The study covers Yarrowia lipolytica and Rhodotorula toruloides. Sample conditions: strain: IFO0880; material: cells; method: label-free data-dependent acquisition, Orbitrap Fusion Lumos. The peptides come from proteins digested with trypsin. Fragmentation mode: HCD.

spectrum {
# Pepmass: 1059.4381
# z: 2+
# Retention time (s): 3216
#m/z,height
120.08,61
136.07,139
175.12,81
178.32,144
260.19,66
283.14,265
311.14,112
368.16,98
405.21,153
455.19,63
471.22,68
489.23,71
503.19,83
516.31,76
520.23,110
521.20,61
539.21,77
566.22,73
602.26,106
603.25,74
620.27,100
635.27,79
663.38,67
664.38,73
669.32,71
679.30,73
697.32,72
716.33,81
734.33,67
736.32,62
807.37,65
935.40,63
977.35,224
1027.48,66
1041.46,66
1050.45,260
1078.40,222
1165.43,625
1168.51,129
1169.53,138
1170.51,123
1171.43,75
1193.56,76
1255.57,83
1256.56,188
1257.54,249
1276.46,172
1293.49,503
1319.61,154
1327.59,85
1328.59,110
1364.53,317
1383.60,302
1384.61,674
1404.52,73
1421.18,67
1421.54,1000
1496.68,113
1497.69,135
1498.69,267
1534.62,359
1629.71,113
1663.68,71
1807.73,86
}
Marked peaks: y(1) +R at 175.12, y(3) +TE at 405.21, y(4) +D at 520.23, y(7) +C[+125.0477]ND at 977.35, y(8) +T at 1078.40, y(9) +S at 1165.43, y(10) +Q at 1293.49, y(11) +A at 1364.53, y(12) +G at 1421.54, y(13) +L at 1534.62, y(14) +E at 1663.68, y(16) +GS at 1807.73, b(2) +YF at 311.14, b(3) +G at 368.16, b(4) +S at 455.19, b(6) +EL at 697.32, y(10)-NH3 at 1276.46, y(12)-NH3 at 1404.52, b(5)-H2O at 566.22, b(6)-H2O at 679.30, b(7)-H2O at 736.32, b(8)-H2O at 807.37, a(2) at 283.14, a(6) at 669.32, imm(F) at 120.08, imm(Y) at 136.07
Best match: YFGSELGAQSTC[+125.0477]NDDTER (firm, 99%)
PTMs: N-ethylmaleimide on C12; Calculated mass: 2116.8644 Da; Explained intensity: 52%; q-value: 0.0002; Residues whose order the peaks leave open: Y1-F2, C12-D14, T16-E17
Likely also present: VSNSTMIGASGDM[+15.9949]ADFQQIK [z=2] - y(2) at 260.19, y(4) at 516.31, b(6) at 620.27, y(5) at 663.38, y(10) at 1168.51, y(13) at 1383.60